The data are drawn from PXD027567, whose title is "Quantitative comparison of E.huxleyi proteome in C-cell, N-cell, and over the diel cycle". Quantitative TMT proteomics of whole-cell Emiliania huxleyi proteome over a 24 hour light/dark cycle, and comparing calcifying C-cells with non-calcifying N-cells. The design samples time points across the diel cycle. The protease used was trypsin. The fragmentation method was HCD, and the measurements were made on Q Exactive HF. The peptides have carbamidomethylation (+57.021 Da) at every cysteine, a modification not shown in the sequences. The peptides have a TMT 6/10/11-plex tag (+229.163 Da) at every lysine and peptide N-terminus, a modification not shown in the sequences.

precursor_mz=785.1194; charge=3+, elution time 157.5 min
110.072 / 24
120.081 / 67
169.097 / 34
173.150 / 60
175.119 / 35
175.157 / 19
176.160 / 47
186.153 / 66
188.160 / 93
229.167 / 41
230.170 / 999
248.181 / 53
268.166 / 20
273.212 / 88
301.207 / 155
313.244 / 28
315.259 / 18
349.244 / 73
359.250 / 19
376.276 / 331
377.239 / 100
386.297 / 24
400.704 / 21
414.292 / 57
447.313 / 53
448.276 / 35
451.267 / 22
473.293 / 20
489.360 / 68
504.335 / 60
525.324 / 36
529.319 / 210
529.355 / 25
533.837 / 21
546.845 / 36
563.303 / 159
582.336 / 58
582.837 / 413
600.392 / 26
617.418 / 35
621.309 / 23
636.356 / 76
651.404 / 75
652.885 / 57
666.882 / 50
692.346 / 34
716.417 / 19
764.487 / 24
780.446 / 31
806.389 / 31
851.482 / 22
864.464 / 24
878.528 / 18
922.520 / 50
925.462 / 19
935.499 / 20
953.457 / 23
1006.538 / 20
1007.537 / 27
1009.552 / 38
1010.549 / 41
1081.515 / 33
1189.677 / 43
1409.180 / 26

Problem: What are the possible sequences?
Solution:
1. AIDYKDPAVAAEFQK - high

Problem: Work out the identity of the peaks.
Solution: 376.276 -> y1+, 504.335 -> y2+, 651.404 -> y3+, 780.446 -> y4+, 851.482 -> y5+, 922.520 -> y6+, 1189.677 -> y9+, 301.207 -> b1+, 414.292 -> b2+, 529.319 -> b3+, 525.324 -> b5++, 582.837 -> b6++, 666.882 -> b8++, 716.417 -> b9++, 359.250 -> y1-NH3+, 273.212 -> a1+, 386.297 -> a2+, 268.166 -> PAV internal, 636.356 -> DYK internal, 120.081 -> imm F, 230.170 -> cleaved tag

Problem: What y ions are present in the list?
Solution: y1, y2, y3, y4, y5, y6 and y9.

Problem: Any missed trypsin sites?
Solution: Uncut after K5; total 1.